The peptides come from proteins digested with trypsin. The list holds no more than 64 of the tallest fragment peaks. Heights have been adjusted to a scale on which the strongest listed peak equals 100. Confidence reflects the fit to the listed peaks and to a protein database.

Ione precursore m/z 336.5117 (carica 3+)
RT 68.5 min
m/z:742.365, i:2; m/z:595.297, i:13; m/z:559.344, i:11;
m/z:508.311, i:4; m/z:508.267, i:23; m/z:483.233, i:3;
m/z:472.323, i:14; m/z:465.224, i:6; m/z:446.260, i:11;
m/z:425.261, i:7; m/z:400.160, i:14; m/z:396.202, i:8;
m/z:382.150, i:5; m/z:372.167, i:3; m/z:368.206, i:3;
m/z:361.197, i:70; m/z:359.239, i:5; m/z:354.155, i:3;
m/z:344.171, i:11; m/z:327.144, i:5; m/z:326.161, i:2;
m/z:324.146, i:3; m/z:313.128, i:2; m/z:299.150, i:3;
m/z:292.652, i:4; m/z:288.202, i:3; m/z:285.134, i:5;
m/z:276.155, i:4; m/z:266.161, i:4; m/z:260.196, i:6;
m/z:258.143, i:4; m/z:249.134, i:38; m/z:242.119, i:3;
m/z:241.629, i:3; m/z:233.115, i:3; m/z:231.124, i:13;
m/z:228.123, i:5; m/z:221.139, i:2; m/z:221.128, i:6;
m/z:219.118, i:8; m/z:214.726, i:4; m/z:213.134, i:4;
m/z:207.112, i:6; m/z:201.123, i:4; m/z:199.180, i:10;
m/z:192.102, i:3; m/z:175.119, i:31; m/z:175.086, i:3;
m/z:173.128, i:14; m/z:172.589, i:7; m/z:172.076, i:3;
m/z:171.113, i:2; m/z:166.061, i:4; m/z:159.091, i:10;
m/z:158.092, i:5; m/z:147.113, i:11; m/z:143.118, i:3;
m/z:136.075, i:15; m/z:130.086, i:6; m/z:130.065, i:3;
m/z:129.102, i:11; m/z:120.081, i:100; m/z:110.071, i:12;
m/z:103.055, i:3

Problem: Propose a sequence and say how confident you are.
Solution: KHFSFWR
Certainty: 0.99

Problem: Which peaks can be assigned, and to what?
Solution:
y1: 175.119
y2: 361.197
y3: 508.267
y4: 595.297
y5: 742.365
b2: 266.161
y1-NH3: 158.092
y2-NH3: 344.171
y2-NH3^2+: 172.589
b2-NH3: 249.134
b3-NH3: 396.202
b4-NH3: 483.233
b4-H2O^2+: 241.629
b4-NH3^2+: 242.119
internal HF: 285.134
internal HFS-H2O: 354.155
internal HFS: 372.167
immonium H: 110.071
immonium F: 120.081
immonium W: 159.091